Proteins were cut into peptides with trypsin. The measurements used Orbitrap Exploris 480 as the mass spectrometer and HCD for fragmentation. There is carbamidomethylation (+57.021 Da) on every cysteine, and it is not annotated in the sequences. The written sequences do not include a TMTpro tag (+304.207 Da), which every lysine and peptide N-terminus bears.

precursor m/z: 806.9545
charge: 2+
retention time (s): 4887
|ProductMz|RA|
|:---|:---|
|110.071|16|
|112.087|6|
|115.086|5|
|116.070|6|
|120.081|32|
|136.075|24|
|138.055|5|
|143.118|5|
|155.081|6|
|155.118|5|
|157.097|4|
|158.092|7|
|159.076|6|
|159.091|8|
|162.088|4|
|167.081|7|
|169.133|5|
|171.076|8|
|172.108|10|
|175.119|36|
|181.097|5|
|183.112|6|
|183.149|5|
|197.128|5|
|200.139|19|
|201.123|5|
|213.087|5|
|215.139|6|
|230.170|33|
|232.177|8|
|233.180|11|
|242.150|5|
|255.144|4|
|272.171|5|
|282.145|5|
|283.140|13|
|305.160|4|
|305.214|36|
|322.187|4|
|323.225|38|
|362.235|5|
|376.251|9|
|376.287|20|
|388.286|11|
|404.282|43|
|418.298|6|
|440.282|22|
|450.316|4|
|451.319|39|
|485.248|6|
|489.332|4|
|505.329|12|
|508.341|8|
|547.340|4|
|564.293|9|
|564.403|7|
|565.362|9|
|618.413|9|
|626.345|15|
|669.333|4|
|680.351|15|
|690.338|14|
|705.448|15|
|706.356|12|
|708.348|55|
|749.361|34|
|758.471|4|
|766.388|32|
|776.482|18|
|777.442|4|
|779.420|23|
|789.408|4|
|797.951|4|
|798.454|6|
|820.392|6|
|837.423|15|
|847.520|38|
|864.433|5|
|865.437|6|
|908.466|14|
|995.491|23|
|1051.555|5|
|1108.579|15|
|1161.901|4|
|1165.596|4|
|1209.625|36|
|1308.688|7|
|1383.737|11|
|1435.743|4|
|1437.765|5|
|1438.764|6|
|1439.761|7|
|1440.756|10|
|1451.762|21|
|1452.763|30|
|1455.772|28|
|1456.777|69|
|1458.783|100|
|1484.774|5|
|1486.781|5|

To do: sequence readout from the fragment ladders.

Given a precursor m/z of 806.9545 and a charge of 2+, the neutral mass equals 1611.894 Da.

y series, C-terminal end first, starting from the mass of water plus a proton (19.018):
y1 175.119: +156.101 = R
y2 322.187: +147.068 = F
y3 485.248: +163.061 = Y
y5 669.333: +184.085 = a mass that would fit P + S
y6 766.388: +97.055 = P
y7 837.423: +71.035 = A
y8 908.466: +71.043 = A
y9 995.491: +87.025 = S
y10 1108.579: +113.088 = L/I
y11 1209.625: +101.046 = T
Gap between the last y ion and the whole peptide (MH+): 403.28 = V with the terminal +304.21

b series (read from the N-terminus; start 1.007, a proton):
b1 404.282: +403.275 = V with the terminal +304.21
b2 505.329: +101.047 = T
b3 618.413: +113.084 = L/I
b4 705.448: +87.035 = S
b5 776.482: +71.034 = A
b6 847.520: +71.038 = A

Reading, N- to C-terminus: VTLSAAP<184.085>YFR (unresolved stretches are given as masses). Leu and Ile weigh the same, so both are written L.

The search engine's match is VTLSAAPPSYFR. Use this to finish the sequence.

PS accounts for the 184.085 gap (calc. 184.085).
The peptide's calculated mass is 1611.895 Da.

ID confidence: 99%
Peak annotations:
* 112.087 = imm R-NH3
* 120.081 = imm F
* 136.075 = imm Y
* 158.092 = y1-NH3
* 175.119 = y1
* 282.145 = internal PPS
* 305.160 = y2-NH3
* 305.214 = intact tag
* 322.187 = y2
* 376.287 = a1
* 404.282 = b1
* 485.248 = y3
* 505.329 = b2
* 618.413 = b3
* 669.333 = y5
* 705.448 = b4
* 749.361 = y6-NH3
* 758.471 = b5-H2O
* 766.388 = y6
* 776.482 = b5
* 797.951 = precursor-H2O++
* 798.454 = precursor-H2O++ 13C
* 820.392 = y7-NH3
* 837.423 = y7
* 847.520 = b6
* 908.466 = y8
* 995.491 = y9
* 1108.579 = y10
* 1209.625 = y11